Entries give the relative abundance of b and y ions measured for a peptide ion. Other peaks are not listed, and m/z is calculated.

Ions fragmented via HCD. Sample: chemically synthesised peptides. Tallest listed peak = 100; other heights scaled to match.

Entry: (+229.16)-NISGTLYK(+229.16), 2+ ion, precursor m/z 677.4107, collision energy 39
[1010.6083,17] = y(7)+
[978.5458,15] = b(7)+
[897.5243,44] = y(6)+
[815.4824,18] = b(6)+
[810.4922,16] = y(5)+
[753.4708,6] = y(4)+
[702.3984,22] = b(5)+
[652.4232,15] = y(3)+
[601.3507,6] = b(4)+
[544.3292,16] = b(3)+
[539.3391,29] = y(2)+
[457.2972,43] = b(2)+
[376.2757,47] = y(1)+
[344.2131,100] = b(1)+

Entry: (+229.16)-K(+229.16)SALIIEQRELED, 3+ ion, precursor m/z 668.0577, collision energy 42
[1415.7377,2] = y(12)+
[1328.7056,1] = y(11)+
[1257.6685,2] = y(10)+
[1213.7920,1] = b(7)+
[1144.5845,5] = y(9)+
[1084.7494,2] = b(6)+
[1031.5004,9] = y(8)+
[971.6653,5] = b(5)+
[918.4163,6] = y(7)+
[858.5813,9] = b(4)+
[789.3737,12] = y(6)+
[745.4973,8] = b(3)+
[674.4601,6] = b(2)+
[671.4290,5] = b(8)++
[661.3151,3] = y(5)+
[607.3997,12] = b(7)++
[542.8784,19] = b(6)++
[486.3363,64] = b(5)++
[429.7943,98] = b(4)++
[373.2523,100] = b(3)++
[337.7337,42] = b(2)++
[294.2177,17] = b(1)++
[263.0874,2] = y(2)+
[134.0448,8] = y(1)+

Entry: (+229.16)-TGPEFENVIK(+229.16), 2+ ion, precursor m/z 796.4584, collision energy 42
[1261.6990,4] = y(9)+
[1216.6411,4] = b(9)+
[1103.5570,10] = b(8)+
[1004.4886,38] = b(7)+
[978.5822,9] = y(6)+
[890.4457,18] = b(6)+
[831.5137,9] = y(5)+
[761.4031,18] = b(5)+
[702.4711,14] = y(4)+
[614.3347,41] = b(4)+
[588.4282,11] = y(3)+
[489.3598,39] = y(2)+
[485.2921,3] = b(3)+
[388.2393,31] = b(2)+
[376.2757,100] = y(1)+
[331.2179,43] = b(1)+

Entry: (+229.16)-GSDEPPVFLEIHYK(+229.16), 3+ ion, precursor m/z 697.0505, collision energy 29
[1413.7463,23] = b(11)+
[1300.6622,25] = b(10)+
[1171.6196,8] = b(9)+
[1058.5356,37] = b(8)+
[918.5247,22] = y(5)+
[911.4672,64] = b(7)+
[857.4379,35] = b(13)++
[800.9504,11] = y(11)++
[789.4821,32] = y(4)+
[775.9062,31] = b(12)++
[736.4291,12] = y(10)++
[687.9028,21] = y(9)++
[676.3979,87] = y(3)+
[618.2932,28] = b(4)+
[589.8422,7] = y(7)++
[539.3391,76] = y(2)+
[489.2506,9] = b(3)+
[459.7660,6] = y(5)++
[395.2447,27] = y(4)++
[376.2757,100] = y(1)+
[338.7026,53] = y(3)++

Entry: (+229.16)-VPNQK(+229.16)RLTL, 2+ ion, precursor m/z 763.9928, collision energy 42
[1198.7469,80] = y(8)+
[1101.6942,3] = y(7)+
[987.6512,2] = y(6)+
[859.5927,5] = y(5)+
[698.4454,6] = b(8)++
[668.3929,3] = b(4)+
[647.9216,2] = b(7)++
[599.8771,38] = y(8)++
[591.3796,11] = b(6)++
[540.3343,3] = b(3)+
[513.3290,3] = b(5)++
[502.3347,5] = y(4)+
[494.3293,2] = y(6)++
[430.3000,2] = y(5)++
[426.2914,2] = b(2)+
[329.2386,100] = b(1)+

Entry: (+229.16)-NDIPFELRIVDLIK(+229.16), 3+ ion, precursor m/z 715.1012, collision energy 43
[1058.5720,2] = b(7)+
[945.4879,10] = b(6)+
[929.6233,5] = y(6)+
[900.5452,1] = y(13)++
[884.5140,1] = b(13)++
[843.0318,11] = y(12)++
[827.9719,2] = b(12)++
[816.5392,5] = y(5)+
[816.4453,4] = b(5)+
[786.4897,8] = y(11)++
[771.4299,20] = b(11)++
[717.4708,11] = y(4)+
[713.9164,1] = b(10)++
[669.3769,3] = b(4)+
[607.8402,8] = b(8)++
[602.4438,30] = y(3)+
[599.9079,23] = y(8)++
[572.3242,42] = b(3)+
[543.3658,2] = y(7)++
[489.3598,15] = y(2)+
[459.2401,100] = b(2)+
[376.2757,52] = y(1)+
[344.2131,13] = b(1)+